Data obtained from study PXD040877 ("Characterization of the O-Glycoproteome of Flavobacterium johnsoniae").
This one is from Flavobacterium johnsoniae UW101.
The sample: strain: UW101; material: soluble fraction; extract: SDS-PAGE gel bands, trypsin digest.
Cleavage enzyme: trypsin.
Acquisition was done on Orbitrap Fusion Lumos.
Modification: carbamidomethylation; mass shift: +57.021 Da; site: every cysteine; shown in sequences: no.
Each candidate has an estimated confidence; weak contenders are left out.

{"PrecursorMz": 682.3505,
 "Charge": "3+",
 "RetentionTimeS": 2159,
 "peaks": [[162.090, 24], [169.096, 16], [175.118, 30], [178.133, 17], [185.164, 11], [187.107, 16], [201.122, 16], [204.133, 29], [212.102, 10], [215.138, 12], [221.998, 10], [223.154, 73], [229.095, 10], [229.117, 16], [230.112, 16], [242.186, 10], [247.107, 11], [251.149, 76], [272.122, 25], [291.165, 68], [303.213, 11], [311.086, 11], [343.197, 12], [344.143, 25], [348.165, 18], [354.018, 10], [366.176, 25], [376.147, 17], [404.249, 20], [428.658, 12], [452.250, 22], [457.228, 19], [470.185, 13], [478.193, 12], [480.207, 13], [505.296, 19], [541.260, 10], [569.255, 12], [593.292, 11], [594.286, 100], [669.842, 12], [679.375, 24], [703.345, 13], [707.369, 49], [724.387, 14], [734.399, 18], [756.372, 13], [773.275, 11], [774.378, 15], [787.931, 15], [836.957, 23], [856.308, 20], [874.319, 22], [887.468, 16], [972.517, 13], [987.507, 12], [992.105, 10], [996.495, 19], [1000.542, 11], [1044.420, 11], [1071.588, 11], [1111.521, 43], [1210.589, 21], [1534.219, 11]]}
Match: HLDLDIKVDFDTQTISGK
Chance of being right: 0.99
Mods: none
Explained intensity: 58%
Cleavages seen: 12 of 17
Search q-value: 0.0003
Measured neutral mass: 2044.030 Da
Ions assigned: 187.107 y2-NH3+, 201.122 internal-IS, 204.133 y2+, 212.102 internal-TQ-H2O, 215.138 internal-TI, 223.154 a2+, 229.117 internal-LD, 230.112 internal-TQ, 242.186 internal-IK, 251.149 b2+, 291.165 y3+, 343.197 internal-KVD, 344.143 internal-DLD, 348.165 b3-H2O+, 366.176 b3+, 404.249 y4+, 457.228 internal-LDLD, 505.296 y5+, 594.286 b5+, 669.842 y12++, 679.375 a6+, 707.369 b6+, 734.399 y7+, 996.495 y9+, 1111.521 y10+, 1210.589 y11+